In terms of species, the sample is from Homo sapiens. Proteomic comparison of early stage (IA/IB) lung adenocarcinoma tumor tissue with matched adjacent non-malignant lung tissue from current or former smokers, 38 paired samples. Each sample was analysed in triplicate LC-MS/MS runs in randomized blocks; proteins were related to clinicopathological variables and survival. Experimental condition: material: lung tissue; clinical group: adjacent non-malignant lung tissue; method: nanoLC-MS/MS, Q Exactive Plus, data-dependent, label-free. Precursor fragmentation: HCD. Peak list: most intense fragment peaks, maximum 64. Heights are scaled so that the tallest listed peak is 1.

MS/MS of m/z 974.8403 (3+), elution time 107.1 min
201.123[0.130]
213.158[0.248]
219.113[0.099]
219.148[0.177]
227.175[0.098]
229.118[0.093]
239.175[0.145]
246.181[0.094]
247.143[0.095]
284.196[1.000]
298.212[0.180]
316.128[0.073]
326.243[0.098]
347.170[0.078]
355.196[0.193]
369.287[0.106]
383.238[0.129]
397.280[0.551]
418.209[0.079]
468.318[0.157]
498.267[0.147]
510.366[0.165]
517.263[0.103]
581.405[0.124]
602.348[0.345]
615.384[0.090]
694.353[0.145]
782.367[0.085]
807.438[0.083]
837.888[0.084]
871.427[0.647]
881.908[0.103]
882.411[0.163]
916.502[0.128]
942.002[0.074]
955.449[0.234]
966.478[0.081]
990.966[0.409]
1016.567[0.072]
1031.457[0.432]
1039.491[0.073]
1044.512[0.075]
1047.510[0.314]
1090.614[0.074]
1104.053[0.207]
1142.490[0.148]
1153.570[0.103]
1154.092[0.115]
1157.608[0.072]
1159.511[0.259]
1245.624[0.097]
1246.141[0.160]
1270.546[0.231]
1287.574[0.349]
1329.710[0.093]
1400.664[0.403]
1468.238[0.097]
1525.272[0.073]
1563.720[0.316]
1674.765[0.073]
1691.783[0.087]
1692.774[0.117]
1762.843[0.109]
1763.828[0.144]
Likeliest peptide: NFK[Carbamyl]ALVLIAFAQYLQQC[Carbamidomethyl]PFEDHVK
Assignment confidence: 60%
Other candidates: [Carbamyl]-NFKALVLIAFAQYLQQC[Carbamidomethyl]PFEDHVK (35%)
Same sequence; the site is what is uncertain.
From protein: Albumin (ALB, P02768)
Location: 42-65
Measured neutral mass: 2921.499 Da
Explained peaks (best match): 213.158 (int(LV)), 219.113 (int(AF)), 227.175 (int(LI)), 246.181 (y2), 284.196 (int(ALV)), 298.212 (int(LIA)), 326.243 (int(LVL)), 347.170 (int(FAQ)), 383.238 (y3), 397.280 (int(ALVL)), 418.209 (int(AFAQ)), 498.267 (y4), 782.367 (y12++), 837.888 (y13-NH3++), 871.427 (y7), 881.908 (y14++), 882.411 (y14++ isotope), 955.449 (y15++), 990.966 (y16++), 1031.457 (y8), 1047.510 (y17++), 1104.053 (y18++), 1142.490 (y9-NH3), 1153.570 (y19++), 1159.511 (y9), 1270.546 (y10-NH3), 1287.574 (y10), 1400.664 (y11), 1563.720 (y12), 1674.765 (y13-NH3), 1691.783 (y13), 1692.774 (y13 isotope), 1762.843 (y14)